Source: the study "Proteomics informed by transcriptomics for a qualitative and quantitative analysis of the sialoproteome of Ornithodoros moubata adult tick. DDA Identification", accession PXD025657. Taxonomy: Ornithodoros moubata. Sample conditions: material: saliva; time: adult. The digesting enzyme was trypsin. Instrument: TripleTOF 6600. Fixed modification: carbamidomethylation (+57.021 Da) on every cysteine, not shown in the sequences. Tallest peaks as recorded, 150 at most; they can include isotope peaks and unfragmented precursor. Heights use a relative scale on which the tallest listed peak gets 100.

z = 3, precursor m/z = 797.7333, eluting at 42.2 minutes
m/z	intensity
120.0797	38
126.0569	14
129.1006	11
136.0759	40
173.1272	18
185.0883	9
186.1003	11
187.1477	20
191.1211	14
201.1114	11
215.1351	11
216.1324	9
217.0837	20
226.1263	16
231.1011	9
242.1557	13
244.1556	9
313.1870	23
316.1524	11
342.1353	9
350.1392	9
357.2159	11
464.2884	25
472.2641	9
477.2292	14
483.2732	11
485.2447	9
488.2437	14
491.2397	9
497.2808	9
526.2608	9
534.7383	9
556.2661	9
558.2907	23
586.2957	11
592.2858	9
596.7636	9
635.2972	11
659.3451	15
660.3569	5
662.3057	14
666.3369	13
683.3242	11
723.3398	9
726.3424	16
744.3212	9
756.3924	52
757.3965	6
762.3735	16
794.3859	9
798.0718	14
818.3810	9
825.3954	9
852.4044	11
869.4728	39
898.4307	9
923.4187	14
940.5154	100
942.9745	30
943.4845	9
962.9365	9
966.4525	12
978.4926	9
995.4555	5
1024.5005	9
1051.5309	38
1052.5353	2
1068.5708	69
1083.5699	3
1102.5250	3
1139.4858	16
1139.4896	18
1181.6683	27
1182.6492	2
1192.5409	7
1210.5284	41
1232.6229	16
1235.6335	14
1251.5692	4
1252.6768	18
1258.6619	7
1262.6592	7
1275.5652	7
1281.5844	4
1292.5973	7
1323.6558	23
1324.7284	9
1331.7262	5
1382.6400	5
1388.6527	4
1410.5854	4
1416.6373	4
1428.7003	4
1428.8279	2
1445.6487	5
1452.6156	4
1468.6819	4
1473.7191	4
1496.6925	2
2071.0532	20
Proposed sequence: SEEKDHVDQAALQAIYEGFIK, probability 90%
Modifications: none
Molecular formula: C106H163N27O36
Theoretical neutral mass: 2390.1754 Da
Share of listed intensity explained: 45%
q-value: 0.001
Observed mass: 2390.178 Da
Annotated peaks: y_4+ (464.2884) | y_6+ +YE (756.3924) | y_7+ +I (869.4728) | y_8+ +A (940.5154) | y_9+ +Q (1068.5708) | y_10+ +L (1181.6683) | y_11+ +A (1252.6768) | b_2+ +SE (217.0837) | b_9++ (534.7383) | b_10+ +A (1139.4896) | b_11+ +A (1210.5284) | b_12++ +L (662.3057) | b_13++ +Q (726.3424) | y_1-H2O+ (129.1006) | y_9-NH3+ (1051.5309) | b_11-H2O+ (1192.5409) | b_11-H2O++ (596.7636) | ALQ internal (313.1870) | Imm-F (120.0797) | Imm-Y (136.0759) | y_6+ isotope (757.3965) | y_9-NH3+ isotope (1052.5353)